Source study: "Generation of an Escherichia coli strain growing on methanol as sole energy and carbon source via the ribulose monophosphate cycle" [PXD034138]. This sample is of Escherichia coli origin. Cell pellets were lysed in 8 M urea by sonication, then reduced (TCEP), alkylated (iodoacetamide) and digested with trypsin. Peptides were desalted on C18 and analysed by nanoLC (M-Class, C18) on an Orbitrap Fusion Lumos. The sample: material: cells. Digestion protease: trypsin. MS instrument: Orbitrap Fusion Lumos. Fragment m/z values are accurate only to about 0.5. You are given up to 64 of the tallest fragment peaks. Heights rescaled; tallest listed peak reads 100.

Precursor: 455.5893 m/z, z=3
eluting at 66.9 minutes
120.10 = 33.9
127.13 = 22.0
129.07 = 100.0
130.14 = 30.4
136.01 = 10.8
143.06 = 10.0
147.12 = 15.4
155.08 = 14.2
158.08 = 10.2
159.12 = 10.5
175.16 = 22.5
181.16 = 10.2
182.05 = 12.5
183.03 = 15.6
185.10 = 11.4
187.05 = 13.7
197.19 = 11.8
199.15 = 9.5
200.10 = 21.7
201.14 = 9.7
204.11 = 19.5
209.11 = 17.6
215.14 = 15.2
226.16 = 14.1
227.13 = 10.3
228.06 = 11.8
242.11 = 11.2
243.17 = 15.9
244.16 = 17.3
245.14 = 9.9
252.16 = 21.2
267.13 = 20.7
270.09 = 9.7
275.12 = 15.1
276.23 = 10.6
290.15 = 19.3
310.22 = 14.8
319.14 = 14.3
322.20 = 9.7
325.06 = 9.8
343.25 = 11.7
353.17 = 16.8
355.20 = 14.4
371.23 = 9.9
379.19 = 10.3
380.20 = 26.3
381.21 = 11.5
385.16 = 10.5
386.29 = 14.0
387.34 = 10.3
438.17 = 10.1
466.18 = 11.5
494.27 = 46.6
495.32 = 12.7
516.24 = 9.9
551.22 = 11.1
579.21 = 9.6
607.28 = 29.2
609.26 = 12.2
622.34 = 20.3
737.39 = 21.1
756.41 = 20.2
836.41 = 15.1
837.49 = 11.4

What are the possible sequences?
LEHNIIELQAKG
ID confidence: 99%
Could also be: none

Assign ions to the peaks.
187.05 is y2-NH3, 204.11 is y2, 215.14 is a2, 243.17 is b2, 275.12 is y3, 380.20 is b3, 494.27 is b4, 495.32 is b4 13C, 516.24 is y5, 607.28 is b5

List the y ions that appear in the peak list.
y2, y3 and y5.